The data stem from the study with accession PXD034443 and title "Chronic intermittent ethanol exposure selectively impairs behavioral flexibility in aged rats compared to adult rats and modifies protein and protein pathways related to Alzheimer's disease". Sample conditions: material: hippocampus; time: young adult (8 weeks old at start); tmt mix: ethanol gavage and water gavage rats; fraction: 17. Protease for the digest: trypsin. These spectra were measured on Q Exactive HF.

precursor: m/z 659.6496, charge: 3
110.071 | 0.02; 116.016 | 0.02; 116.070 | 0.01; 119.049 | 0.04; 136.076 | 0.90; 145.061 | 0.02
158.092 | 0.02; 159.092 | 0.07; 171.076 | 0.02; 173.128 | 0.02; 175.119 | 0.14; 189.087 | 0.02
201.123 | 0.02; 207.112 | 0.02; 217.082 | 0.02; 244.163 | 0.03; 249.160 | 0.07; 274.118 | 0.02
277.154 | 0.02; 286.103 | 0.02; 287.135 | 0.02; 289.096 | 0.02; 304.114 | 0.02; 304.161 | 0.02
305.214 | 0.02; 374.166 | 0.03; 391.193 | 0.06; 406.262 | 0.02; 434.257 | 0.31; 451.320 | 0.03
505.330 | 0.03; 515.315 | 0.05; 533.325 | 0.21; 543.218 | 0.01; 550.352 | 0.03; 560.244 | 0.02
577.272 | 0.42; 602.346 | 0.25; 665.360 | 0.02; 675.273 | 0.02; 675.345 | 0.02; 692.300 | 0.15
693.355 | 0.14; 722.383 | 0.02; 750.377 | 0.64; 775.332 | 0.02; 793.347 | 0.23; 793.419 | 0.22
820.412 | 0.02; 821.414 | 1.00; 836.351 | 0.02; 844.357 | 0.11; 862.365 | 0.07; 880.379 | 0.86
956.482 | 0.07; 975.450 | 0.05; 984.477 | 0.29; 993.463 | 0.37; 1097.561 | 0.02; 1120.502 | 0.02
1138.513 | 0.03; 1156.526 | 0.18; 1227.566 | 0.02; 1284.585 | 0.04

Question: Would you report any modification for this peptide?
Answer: Yes. What should be reported: a TMTpro tag on the N-terminus and carbamidomethylation on C3.

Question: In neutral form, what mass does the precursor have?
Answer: That works out to 1975.927 Da: (m/z − 1.00728) × 3.

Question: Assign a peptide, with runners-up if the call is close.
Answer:
1. (tmtpro)-EVC(cam)GAYLSTDWSER (confidence 99%)

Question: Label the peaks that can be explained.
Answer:
y1 175.119
y2 304.161
y3 391.193
y4 577.272
y5 692.300
y6 793.347
y7 880.379
y8 993.463
y9 1156.526
y10 1227.566
y11 1284.585
b1 434.257
b2 533.325
b3 693.355
b4 750.377
b5 821.414
b6 984.477
b7 1097.561
y1-NH3 158.092
y2-NH3 287.135
y3-NH3 374.166
y4-NH3 560.244
y5-NH3 675.273
y6-H2O 775.332
y7-H2O 862.365
y8-H2O 975.450
y9-H2O 1138.513
b2-H2O 515.315
b3-H2O 675.345
a1 406.262
a2 505.330
a3 665.360
a4 722.383
a5 793.419
a6 956.482
ST-H2O internal 171.076
LS-CO internal 173.128
ST internal 189.087
LS internal 201.123
TD internal 217.082
YL-CO internal 249.160
WS internal 274.118
YL internal 277.154
STD-H2O internal 286.103
C(cam)GA internal 289.096
STD internal 304.114
imm(Y) 136.076
imm(W) 159.092
cleaved tag 305.214

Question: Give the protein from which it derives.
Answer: TBC1 domain family member 24 (Tbc1d24, A0A0G2K5B0), residues 402 to 415.

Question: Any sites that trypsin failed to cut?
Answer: Count: 0.